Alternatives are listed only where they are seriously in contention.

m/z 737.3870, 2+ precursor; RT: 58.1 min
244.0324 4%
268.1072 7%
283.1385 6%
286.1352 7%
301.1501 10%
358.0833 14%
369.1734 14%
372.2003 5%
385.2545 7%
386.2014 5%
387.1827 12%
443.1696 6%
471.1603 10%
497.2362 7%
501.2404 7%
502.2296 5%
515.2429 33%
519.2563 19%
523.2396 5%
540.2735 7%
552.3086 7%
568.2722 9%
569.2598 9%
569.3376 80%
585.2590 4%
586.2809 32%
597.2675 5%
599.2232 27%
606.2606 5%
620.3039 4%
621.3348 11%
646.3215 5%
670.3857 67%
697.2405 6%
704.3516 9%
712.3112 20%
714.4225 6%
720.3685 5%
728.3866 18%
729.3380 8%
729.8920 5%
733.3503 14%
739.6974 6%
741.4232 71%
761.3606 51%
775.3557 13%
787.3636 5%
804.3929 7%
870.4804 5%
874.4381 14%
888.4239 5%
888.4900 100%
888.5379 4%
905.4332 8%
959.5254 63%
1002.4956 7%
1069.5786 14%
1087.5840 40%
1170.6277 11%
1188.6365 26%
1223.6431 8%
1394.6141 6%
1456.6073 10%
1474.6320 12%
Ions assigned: 385.2545 -> y3 +PIR, 569.3376 -> y5 +PS, 670.3857 -> y6 +T, 741.4232 -> y7 +A, 888.4900 -> y8 +F, 959.5254 -> y9 +A, 1087.5840 -> y10 +Q, 1188.6365 -> y11 +T, 286.1352 -> b3 +DVA, 387.1827 -> b4 +T, 515.2429 -> b5 +Q, 586.2809 -> b6 +A, 733.3503 -> b7 +F, 804.3929 -> b8 +A, 905.4332 -> b9 +T, 1002.4956 -> b10 +P, 552.3086 -> y5-NH3, 870.4804 -> y8-H2O, 1069.5786 -> y10-H2O, 1170.6277 -> y11-H2O, 621.3348 -> y12-H2O++, 369.1734 -> b4-H2O, 497.2362 -> b5-H2O, 568.2722 -> b6-H2O, 569.2598 -> b6-NH3, 787.3636 -> b8-NH3, 728.3866 -> parent-H2O++, 283.1385 -> internal ATQ-H2O, 301.1501 -> internal ATQ
Suggested sequence: DVATQAFATPSPIR (prob. 99%)
Chemical formula: C65H104N18O21 | Explained intensity: 68% | Bonds covered: 9 of 13 | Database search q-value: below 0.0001 | Neutral mass: 1472.759 Da | Stretches of unproven order: D1-A3, P12-R14

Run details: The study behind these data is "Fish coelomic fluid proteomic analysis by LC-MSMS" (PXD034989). Proteolysis was carried out with trypsin. Instrument: timsTOF Pro.